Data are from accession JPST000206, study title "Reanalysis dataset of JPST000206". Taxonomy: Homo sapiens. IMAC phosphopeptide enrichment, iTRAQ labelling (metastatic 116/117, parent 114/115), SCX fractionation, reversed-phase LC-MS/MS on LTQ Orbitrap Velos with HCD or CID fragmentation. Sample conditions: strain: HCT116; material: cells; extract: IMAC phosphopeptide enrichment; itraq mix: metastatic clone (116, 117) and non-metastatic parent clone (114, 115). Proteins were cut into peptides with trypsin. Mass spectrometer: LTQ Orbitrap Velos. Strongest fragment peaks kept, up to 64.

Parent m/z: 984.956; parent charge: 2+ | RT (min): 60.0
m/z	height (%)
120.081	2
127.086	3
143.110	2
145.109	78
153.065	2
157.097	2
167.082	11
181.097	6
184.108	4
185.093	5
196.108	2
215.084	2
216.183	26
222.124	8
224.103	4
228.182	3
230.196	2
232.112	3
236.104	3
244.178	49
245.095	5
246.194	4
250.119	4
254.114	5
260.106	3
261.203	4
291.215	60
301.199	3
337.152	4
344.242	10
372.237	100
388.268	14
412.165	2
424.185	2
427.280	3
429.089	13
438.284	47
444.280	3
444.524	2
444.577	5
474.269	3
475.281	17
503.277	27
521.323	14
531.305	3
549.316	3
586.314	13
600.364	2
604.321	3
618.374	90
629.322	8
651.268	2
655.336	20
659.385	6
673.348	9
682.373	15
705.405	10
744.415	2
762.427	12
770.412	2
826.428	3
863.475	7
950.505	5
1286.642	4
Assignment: (itraq4)-VQMTS(ph)PSSTGSPM(ox)FK(itraq4)
Confidence in the match: medium
Runners-up: (itraq4)-VQMT(ph)SPSSTGSPM(ox)FK(itraq4) [very low]
Taxon: Homo sapiens
Assignments for the first candidate: 372.237 -> b2 | 618.374 -> y4-CH4SO | 145.109 -> cleaved tag | 291.215 -> y1 | 244.178 -> b1 | 438.284 -> y2 | 503.277 -> b3 | 216.183 -> a1 | 475.281 -> a3 | 682.373 -> y4 | 521.323 -> y3-CH4SO | 586.314 -> b4-H2O | 762.427 -> y6-CH4SO | 167.082 -> PS-H2O internal | 344.242 -> a2 | 705.405 -> y5-CH4SO | 673.348 -> b5-H3PO4 | 863.475 -> y7-CH4SO | 950.505 -> y8-CH4SO | 245.095 -> PM(ox) internal | 185.093 -> PS internal | 260.106 -> QM internal | 826.428 -> y6 | 604.321 -> b4 | 232.112 -> QM-CO internal | 157.097 -> PS-CO internal | 120.081 -> immonium F